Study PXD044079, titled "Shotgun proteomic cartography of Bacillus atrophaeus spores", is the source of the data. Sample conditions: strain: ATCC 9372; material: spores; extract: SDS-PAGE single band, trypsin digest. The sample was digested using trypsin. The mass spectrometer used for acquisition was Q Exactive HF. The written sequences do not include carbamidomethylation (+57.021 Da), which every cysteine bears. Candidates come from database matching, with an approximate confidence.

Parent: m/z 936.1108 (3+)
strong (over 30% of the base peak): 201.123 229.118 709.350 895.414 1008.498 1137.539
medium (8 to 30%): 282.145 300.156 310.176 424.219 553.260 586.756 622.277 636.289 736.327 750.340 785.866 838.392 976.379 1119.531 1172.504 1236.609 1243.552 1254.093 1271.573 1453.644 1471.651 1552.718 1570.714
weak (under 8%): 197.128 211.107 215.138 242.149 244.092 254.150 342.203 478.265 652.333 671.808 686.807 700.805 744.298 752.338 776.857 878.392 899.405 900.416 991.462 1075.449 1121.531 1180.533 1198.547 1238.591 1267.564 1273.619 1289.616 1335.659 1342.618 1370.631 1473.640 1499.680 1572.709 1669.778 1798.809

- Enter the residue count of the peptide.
  Peptide length = 26 residues.

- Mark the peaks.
    310.176 y2
  424.219 y3
  553.260 y4
  652.333 y5
  709.350 y6
  838.392 y7
  895.414 y8
  1008.498 y9
  1137.539 y10
  1236.609 y11
  1254.093 y23 2+
  1289.616 y24 2+
  229.118 b2
  300.156 b3
  1198.547 b11
  1342.618 b13
  671.808 b13 2+
  1471.651 b14
  736.327 b14 2+
  1570.714 b15
  785.866 b15 2+
  1669.778 b16
  878.392 y8-NH3
  991.462 y9-NH3
  1119.531 y10-H2O
  211.107 b2-H2O
  282.145 b3-H2O
  478.265 b5-H2O
  1180.533 b11-H2O
  1267.564 b12-H2O
  1453.644 b14-H2O
  1552.718 b15-H2O
  776.857 b15-H2O 2+
  201.123 a2
  197.128 internal-PV
  244.092 internal-EN
  342.203 internal-VEI

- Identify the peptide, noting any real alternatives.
  #1 EVAPVTMGHEFSGEVVEIGEGVENYK | very strong

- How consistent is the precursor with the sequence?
  Taking 936.1129 as the calculated m/z, the error equals -2.2 ppm.

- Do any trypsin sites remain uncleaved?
  None.

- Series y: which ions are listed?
  y2, y3, y4, y5, y6, y7, y8, y9, y10, y11, y23 and y24.